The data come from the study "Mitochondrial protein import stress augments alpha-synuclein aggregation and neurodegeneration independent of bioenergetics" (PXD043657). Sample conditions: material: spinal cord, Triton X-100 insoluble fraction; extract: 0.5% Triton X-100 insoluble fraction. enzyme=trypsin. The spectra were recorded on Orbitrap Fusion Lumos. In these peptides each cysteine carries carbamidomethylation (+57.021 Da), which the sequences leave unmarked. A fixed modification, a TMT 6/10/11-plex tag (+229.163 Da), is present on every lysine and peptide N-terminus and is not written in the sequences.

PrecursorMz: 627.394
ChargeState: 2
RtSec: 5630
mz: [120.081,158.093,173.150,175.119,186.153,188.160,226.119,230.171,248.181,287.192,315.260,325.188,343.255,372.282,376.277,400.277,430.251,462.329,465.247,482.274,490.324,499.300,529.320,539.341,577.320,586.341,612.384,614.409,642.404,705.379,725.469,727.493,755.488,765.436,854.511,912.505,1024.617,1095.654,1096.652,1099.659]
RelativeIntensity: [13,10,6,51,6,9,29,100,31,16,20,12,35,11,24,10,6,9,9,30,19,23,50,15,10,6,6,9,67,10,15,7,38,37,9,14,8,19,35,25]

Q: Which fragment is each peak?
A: 175.119 y1 +R, 499.300 y4 +PQV, 612.384 y5 +I, 725.469 y6 +L, 854.511 y7 +E, 287.192 b1 +G, 400.277 b2 +I, 529.320 b3 +E, 642.404 b4 +L, 755.488 b5 +I, 158.093 y1-NH3, 482.274 y4-NH3, 372.282 a2, 614.409 a4, 727.493 a5, 325.188 internal-PQV, 230.171 whole tag

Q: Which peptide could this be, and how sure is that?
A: GIELIPQVR
Estimated probability: 0.99
Runners-up: none found

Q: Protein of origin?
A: 1-phosphatidylinositol 4,5-bisphosphate phosphodiesterase (Plcb4, Q91UZ1), residues 910 to 918.

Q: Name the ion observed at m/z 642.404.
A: m/z 642.404 is identified as b4, representing the first 4 residues (GIEL), charge 1+.